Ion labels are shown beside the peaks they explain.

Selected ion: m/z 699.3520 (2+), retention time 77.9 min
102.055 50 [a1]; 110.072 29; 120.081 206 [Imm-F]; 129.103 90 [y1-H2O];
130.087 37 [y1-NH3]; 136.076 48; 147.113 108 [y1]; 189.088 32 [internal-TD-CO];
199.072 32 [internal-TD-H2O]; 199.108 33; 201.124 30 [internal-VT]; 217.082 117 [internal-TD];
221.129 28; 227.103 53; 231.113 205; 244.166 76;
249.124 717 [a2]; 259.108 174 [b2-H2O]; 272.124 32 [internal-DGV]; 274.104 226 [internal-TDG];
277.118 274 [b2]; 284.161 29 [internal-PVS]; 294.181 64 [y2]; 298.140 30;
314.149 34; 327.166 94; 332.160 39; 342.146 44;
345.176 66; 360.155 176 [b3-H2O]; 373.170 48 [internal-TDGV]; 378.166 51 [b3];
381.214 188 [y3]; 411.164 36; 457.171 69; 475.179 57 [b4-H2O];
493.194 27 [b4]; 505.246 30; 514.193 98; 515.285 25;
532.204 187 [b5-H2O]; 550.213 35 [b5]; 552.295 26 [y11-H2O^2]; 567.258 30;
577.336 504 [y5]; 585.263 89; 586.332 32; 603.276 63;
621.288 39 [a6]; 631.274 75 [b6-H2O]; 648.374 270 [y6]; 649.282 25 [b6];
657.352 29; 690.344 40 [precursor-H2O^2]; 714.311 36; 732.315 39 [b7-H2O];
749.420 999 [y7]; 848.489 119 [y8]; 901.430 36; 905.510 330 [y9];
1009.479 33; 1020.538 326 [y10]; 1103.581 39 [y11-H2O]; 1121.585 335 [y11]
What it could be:
- EFTDGVTAPVSFK, probability 99%
Formula: C64H96N14O21; Theoretical neutral mass: 1396.6874 Da; Precursor mass error: +1.4 ppm; Intensity explained: 82%; Backbone bonds with an ion: 10 of 12; Protein match: Cytoplasmic aconitate hydratase (WBGene00108253, A0A2A6D1A6); Position in protein: 382-394; Neutral mass: 1396.689 Da; Stretches of unproven order: E1-F2, P9-V10

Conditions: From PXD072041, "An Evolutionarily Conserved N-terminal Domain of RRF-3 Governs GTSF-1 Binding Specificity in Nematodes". Organisms in this study: Caenorhabditis briggsae and Pristionchus pacificus. enzyme=trypsin. MS2 spectra: HCD, acquired on Q Exactive Plus.